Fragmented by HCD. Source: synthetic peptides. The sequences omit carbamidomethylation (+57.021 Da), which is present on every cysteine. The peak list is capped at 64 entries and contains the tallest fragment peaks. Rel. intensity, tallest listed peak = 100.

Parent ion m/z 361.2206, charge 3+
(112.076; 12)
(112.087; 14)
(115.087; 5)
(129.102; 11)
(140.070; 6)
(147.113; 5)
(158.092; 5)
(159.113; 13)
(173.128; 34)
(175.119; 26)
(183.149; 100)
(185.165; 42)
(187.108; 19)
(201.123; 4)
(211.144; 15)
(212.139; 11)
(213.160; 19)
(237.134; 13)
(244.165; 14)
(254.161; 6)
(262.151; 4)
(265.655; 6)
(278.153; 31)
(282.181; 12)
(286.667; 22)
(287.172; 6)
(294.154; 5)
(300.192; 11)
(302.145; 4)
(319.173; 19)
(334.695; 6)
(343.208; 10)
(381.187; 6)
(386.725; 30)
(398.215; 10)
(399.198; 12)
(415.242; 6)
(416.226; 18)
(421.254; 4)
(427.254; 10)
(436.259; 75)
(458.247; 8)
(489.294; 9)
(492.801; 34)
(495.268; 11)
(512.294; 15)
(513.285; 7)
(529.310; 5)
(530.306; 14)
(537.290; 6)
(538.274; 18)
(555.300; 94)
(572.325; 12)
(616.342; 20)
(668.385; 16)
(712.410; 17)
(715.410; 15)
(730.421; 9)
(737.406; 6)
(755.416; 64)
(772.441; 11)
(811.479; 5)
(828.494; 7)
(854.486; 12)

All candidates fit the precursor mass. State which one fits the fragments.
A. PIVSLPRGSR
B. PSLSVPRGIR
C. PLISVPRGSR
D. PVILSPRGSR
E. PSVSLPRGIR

The answer is A.

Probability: 0.99
Peak assignments: [(183.149, "a2"), (555.300, "y5-17"), (436.259, "y8(2+)"), (755.416, "y7-17"), (185.165, "int(IV-28)"), (492.801, "y9(2+)"), (173.128, "int(SL-28)"), (278.153, "y5-17(2+)"), (386.725, "y7(2+)"), (175.119, "y1"), (286.667, "y5(2+)"), (319.173, "y3"), (187.108, "int(VS)"), (213.160, "int(IV)"), (668.385, "y6-17"), (211.144, "b2"), (112.087, "Imm-R-17"), (159.113, "int(VS-28)"), (572.325, "y5"), (282.181, "int(IVS-18)"), (854.486, "y8-17"), (772.441, "y7"), (300.192, "int(IVS)"), (427.254, "y8-18(2+)"), (398.215, "int(PRGS)"), (343.208, "y6(2+)"), (458.247, "y4-17"), (254.161, "int(PR)"), (334.695, "y6-17(2+)"), (158.092, "y1-17"), (302.145, "y3-17"), (201.123, "int(SL)"), (262.151, "y2")]